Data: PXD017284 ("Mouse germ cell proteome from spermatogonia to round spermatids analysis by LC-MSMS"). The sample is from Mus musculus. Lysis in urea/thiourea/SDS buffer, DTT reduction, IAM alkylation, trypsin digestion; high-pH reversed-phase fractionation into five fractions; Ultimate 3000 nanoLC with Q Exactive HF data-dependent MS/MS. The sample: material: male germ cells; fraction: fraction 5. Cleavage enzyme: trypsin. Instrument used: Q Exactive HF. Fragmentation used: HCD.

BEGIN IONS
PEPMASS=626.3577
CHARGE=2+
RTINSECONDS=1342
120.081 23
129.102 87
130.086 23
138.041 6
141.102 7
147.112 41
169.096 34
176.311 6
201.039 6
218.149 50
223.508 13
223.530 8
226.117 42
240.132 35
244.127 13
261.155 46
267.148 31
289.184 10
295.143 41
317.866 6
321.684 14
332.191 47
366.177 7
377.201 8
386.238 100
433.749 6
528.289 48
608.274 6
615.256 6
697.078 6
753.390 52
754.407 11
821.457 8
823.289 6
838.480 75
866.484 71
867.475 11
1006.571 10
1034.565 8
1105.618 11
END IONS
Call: RVTGNPQLPAAK, probability 0.99
PTMs: none
Molecular formula: C54H94N18O16
Calculated monoisotopic mass: 1250.7095 Da
Error: -6.9 ppm
Share of listed intensity explained: 70%
Bonds covered: 7 of 11
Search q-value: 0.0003
From protein: Peroxisomal N(1)-acetyl-spermine/spermidine oxidase (Paox, Q8C0L6)
Location: 402-413
Neutral mass: 1250.701 Da
Explained peaks: 147.112 is y(1), 218.149 is y(2), 289.184 is y(3), 386.238 is y(4), 838.480 is y(8), 528.289 is b(5), 753.390 is b(7), 377.201 is b(7)++, 866.484 is b(8), 433.749 is b(8)++, 1034.565 is b(10), 1105.618 is b(11), 129.102 is y(1)-H2O, 130.086 is y(1)-NH3, 821.457 is y(8)-NH3, 1006.571 is a(10), 141.102 is internal PA-CO, 169.096 is internal PA, 226.117 is internal PQ, 240.132 is internal PAA